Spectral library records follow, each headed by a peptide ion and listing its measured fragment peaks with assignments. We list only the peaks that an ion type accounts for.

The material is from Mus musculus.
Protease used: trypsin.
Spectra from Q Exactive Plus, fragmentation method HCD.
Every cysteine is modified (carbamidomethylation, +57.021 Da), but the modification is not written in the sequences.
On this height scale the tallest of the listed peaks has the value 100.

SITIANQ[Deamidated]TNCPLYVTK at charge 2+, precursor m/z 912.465
129.102:13 "y1-H2O"
130.086:9 "y1-NH3"
136.076:9 "Imm-Y"
147.113:19 "y1"
173.128:69 "a2"
185.128:4 "internal-IA"
186.087:6 "internal-AN"
187.144:42 "internal-IT-CO"
197.128:9 "internal-IT-H2O"
201.123:57 "b2"
211.145:8 "internal-PL"
215.139:30 "internal-IT"
230.149:9 "y2-H2O"
244.092:8 "internal-NQ[Deamidated]"
248.160:50 "y2"
284.160:100 "b3-H2O"
286.175:9 "internal-TIA"
302.171:75 "b3"
315.130:5 "internal-ANQ[Deamidated]"
347.228:40 "y3"
371.176:6 "internal-CPL"
374.207:13 "internal-PLY"
376.129:5 "internal-TNC"
387.260:5 "a4"
397.244:34 "b4-H2O"
415.254:8 "b4"
468.283:11 "b5-H2O"
473.277:9 "internal-PLYV"
486.294:5 "b5"
510.292:35 "y4"
534.237:6 "internal-CPLY"
574.322:4 "internal-PLYVT"
720.429:61 "y6"
729.381:5 "b7"
880.460:22 "y7"
994.503:23 "y8"
1095.549:43 "y9"
1206.588:6 "y10-H2O"
1224.593:21 "y10"
1321.607:8 "y11-NH3"
1338.636:43 "y11"
1391.666:5 "y12-H2O"
1392.645:14 "y12-NH3"
1409.671:49 "y12"
1522.754:7 "y13"
1623.816:5 "y14"
Certainty: 0.98